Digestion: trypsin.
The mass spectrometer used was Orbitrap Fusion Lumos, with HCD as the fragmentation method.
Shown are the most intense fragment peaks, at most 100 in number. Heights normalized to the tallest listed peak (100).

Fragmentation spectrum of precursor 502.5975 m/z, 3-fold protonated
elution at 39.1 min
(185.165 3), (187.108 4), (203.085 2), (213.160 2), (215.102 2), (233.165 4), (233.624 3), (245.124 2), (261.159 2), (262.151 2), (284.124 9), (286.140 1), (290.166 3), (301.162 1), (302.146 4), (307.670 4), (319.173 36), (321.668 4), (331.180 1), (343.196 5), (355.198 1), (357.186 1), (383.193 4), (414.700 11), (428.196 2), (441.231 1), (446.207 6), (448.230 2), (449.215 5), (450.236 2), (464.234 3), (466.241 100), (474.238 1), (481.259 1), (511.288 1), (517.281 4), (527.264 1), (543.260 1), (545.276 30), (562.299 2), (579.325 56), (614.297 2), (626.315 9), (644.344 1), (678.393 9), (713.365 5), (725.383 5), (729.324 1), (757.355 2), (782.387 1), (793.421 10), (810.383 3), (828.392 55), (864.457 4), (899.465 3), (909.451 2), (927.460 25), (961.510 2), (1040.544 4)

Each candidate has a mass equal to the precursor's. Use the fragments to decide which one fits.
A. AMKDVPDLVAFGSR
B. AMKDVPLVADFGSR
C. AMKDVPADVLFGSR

Option C, AMKDVPADVLFGSR.

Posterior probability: 99%
Matched peaks: 262.15: y2; 319.17: y3; 466.24: y4; 233.62: y4²⁺; 579.33: y5; 290.17: y5²⁺; 678.39: y6; 793.42: y7; 864.46: y8; 961.51: y9; 481.26: y9²⁺; 203.09: b2; 331.18: b3; 446.21: b4; 545.28: b5; 321.67: b6²⁺; 713.37: b7; 357.19: b7²⁺; 828.39: b8; 414.70: b8²⁺; 927.46: b9; 464.23: b9²⁺; 1040.54: b10; 245.12: y2-NH3; 301.16: y3-H2O; 302.15: y3-NH3; 448.23: y4-H2O; 449.22: y4-NH3; 562.30: y5-NH3; 428.20: b4-H2O; 527.26: b5-H2O; 810.38: b8-H2O; 909.45: b9-H2O; 517.28: a5; 899.47: a9; 185.17: VL-CO internal; 187.11: DV-CO internal; 213.16: VL internal; 215.10: DV internal; 233.17: LF-CO internal; 261.16: LF internal; 284.12: PAD internal; 286.14: ADV internal; 343.20: KDV internal; 383.19: DVPA internal; 474.24: MKDV internal